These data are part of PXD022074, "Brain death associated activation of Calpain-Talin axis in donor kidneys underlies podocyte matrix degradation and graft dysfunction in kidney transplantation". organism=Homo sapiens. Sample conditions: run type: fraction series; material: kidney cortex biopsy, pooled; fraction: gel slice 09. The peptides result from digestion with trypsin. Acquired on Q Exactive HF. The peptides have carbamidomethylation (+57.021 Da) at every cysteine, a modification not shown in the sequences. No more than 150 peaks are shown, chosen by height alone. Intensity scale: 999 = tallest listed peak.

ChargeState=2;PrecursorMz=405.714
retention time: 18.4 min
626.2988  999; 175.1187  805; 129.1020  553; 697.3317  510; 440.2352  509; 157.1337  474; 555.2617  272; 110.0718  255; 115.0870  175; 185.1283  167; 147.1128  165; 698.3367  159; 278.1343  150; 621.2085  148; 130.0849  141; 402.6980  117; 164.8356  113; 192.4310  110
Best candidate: LAADQHR, 99%
Mods: none; Elemental formula: C33H55N13O11; Bond coverage: 5 of 6; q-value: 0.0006; Protein match: Thrombomodulin (THBD, P07204); Protein positions: 316-322; Observed mass: 809.413 Da
Fragment annotation:
immonium H	110.0718
a2	157.1337
y1	175.1187
b2	185.1283
y4++	278.1343
y3	440.2352
y4	555.2617
y5	626.2988
y6	697.3317
y6 isotope	698.3367